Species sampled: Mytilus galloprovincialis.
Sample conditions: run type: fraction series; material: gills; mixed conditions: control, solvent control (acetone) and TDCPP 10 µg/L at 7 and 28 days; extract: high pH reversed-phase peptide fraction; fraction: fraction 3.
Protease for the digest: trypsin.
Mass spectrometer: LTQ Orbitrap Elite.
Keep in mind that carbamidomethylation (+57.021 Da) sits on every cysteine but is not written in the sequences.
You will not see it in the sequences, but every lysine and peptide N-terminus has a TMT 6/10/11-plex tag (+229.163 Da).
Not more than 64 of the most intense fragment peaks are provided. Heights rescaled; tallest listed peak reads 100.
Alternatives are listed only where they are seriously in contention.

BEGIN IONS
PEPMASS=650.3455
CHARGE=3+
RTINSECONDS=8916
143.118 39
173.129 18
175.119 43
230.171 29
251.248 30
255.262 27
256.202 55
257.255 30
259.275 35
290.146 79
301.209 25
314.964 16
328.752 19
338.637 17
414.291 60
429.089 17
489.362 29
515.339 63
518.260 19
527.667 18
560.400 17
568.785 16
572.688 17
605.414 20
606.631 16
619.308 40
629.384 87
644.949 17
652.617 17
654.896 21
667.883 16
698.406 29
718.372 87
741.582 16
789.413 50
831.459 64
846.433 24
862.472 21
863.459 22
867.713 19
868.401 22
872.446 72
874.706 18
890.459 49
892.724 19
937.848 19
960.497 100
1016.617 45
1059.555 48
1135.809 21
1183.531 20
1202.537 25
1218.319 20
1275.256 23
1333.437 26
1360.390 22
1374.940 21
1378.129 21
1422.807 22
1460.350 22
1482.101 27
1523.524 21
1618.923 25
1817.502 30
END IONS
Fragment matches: 960.497: y8, 629.384: b4, 718.372: y6, 290.146: y2, 872.446: b6-H2O, 831.459: y7, 515.339: b3, 414.291: b2, 789.413: b5, 890.459: b6, 175.119: y1, 619.308: y5, 230.171: tag ion, 301.209: b1, 518.260: y4
Assignment: ALTNCTVEIVTLDDR [99%]
PTMs: only the fixed ones
Mass error: +0.4 ppm
Protein: DnaJ homolog subfamily B member 13 (MGAL_10B056970, A0A8B6DBX9)
Residues the ladder does not order: L12-D13